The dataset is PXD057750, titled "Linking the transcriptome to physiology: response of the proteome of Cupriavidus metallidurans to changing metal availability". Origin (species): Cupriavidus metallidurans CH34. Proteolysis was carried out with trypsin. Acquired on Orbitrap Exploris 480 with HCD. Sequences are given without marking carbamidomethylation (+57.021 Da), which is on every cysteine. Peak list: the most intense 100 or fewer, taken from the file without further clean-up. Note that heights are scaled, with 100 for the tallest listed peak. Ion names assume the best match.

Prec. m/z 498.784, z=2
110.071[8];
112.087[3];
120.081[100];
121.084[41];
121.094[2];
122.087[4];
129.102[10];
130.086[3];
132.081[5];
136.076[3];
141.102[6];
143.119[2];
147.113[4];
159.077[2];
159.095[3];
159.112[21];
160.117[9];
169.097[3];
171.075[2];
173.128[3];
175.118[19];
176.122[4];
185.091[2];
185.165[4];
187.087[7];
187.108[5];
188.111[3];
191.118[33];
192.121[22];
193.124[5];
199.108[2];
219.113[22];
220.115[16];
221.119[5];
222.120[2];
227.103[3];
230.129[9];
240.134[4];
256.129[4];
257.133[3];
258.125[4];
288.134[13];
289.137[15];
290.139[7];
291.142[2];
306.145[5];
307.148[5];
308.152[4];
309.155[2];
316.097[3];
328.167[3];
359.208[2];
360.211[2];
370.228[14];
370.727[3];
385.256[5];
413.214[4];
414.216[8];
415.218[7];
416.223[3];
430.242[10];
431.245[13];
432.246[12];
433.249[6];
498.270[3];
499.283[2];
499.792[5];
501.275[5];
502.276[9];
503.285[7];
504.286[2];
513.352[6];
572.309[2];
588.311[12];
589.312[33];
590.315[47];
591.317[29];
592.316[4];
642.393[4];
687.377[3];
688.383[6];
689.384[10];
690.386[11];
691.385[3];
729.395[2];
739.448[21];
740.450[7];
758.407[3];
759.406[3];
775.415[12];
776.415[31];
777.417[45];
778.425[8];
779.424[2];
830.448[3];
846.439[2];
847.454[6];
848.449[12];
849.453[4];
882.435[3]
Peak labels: {"739.448": "y6", "175.118": "y1", "370.228": "y6²⁺", "230.129": "a2", "740.450": "y6 13C", "513.352": "y4", "385.256": "y3", "258.125": "b2", "642.393": "y5", "176.122": "y1 13C", "370.727": "y6²⁺ 13C", "112.087": "imm. R-NH3"}
ID: AWPEKPIR
Match confidence: 85%
Could also be: something unlisted (15%)
Mods: none
Calculated mass: 995.5553 Da
Explained intensity: 11%
Backbone bonds with an ion: 5 of 7
Order not fixed by the main ion series: A1-W2, P6-I7